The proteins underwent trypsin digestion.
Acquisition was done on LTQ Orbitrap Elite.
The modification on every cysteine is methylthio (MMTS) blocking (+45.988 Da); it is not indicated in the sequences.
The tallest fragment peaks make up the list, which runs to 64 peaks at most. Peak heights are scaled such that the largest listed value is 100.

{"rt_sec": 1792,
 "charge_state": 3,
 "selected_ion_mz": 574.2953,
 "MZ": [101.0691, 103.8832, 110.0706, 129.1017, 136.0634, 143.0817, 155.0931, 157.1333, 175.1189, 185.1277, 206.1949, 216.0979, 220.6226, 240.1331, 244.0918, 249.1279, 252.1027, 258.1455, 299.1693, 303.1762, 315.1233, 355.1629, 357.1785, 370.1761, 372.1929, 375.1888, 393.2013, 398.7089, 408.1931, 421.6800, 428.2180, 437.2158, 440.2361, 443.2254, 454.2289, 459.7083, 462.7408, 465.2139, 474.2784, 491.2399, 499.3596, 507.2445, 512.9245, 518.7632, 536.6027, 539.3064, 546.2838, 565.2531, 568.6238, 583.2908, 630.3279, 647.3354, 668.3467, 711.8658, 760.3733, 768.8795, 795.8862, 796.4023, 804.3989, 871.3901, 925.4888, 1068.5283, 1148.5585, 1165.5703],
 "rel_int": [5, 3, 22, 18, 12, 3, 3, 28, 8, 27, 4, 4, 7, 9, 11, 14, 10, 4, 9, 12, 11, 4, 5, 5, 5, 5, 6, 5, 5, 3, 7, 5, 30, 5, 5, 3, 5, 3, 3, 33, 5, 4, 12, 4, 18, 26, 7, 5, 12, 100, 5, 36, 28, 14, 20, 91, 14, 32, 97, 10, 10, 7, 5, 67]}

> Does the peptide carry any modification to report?
Modifications to report: none.

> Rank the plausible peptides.
IANEKPSGQQEVHQR
Posterior probability: 0.99
Competing matches: none

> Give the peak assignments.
[(175.1189, "y1"), (303.1762, "y2"), (440.2361, "y3"), (220.6226, "y3^2"), (539.3064, "y4"), (668.3467, "y5"), (796.4023, "y6"), (398.7089, "y6^2"), (462.7408, "y7^2"), (491.2399, "y8^2"), (1068.5283, "y9"), (1165.5703, "y10"), (583.2908, "y10^2"), (647.3354, "y11^2"), (711.8658, "y12^2"), (768.8795, "y13^2"), (512.9245, "y13^3"), (804.3989, "y14^2"), (536.6027, "y14^3"), (185.1277, "b2"), (299.1693, "b3"), (428.2180, "b4"), (925.4888, "b9"), (1148.5585, "y10-NH3"), (760.3733, "y13-NH3^2"), (795.8862, "y14-NH3^2"), (454.2289, "b9-H2O^2"), (518.7632, "b10-NH3^2"), (157.1333, "a2"), (568.6238, "prec-NH3^3"), (216.0979, "NE-CO internal"), (240.1331, "EK-H2O internal"), (244.0918, "NE internal"), (258.1455, "EK internal"), (357.1785, "QEV internal"), (443.2254, "ANEK internal"), (110.0706, "immonium H")]